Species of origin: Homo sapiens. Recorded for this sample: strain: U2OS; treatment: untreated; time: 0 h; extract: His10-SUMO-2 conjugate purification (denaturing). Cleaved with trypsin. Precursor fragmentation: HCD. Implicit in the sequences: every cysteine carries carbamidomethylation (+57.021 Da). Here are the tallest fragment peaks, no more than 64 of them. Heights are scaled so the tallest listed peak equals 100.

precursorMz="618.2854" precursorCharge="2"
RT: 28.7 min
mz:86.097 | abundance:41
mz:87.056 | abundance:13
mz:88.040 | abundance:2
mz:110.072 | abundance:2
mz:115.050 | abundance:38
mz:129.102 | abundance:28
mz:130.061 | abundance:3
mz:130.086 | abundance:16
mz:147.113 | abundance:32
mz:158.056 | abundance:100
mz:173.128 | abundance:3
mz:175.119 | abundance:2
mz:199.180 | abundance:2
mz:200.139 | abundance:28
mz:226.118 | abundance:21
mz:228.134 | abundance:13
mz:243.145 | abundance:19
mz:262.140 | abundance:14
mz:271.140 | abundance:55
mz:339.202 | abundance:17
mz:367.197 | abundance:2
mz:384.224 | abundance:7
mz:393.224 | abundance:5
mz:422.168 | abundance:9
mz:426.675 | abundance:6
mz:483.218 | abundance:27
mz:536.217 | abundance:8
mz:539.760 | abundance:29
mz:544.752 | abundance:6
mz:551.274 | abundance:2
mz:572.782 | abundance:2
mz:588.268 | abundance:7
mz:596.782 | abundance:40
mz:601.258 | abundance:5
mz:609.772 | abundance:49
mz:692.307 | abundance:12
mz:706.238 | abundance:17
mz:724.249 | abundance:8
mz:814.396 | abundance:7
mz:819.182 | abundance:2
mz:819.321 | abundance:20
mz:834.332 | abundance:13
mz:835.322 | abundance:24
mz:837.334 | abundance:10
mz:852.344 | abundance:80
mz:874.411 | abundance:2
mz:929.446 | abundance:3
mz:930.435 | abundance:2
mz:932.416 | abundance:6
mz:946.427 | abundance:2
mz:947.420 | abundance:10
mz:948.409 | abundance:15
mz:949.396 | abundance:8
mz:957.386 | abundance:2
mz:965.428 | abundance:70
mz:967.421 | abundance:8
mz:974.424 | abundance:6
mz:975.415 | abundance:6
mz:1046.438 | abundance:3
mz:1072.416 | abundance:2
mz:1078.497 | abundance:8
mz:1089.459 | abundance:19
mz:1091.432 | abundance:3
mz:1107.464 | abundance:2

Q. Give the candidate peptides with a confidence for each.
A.
1) [+43.0058]-NIICRNCDK | secure

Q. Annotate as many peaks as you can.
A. 86.097 -> imm L/I; 87.056 -> imm N; 88.040 -> imm D; 129.102 -> y1-18; 130.061 -> a1; 130.086 -> y1-17; 147.113 -> y1; 158.056 -> b1; 243.145 -> a2; 262.140 -> y2; 271.140 -> b2; 367.197 -> b3-17; 384.224 -> b3; 422.168 -> y3; 426.675 -> y6(2+); 483.218 -> y7(2+); 536.217 -> y4; 539.760 -> y8(2+); 609.772 -> parent-17(2+); 692.307 -> y5; 814.396 -> b6; 834.332 -> y6-18; 835.322 -> y6-17; 852.344 -> y6; 946.427 -> a7; 947.420 -> y7-18; 948.409 -> y7-17; 965.428 -> y7; 974.424 -> b7; 1089.459 -> b8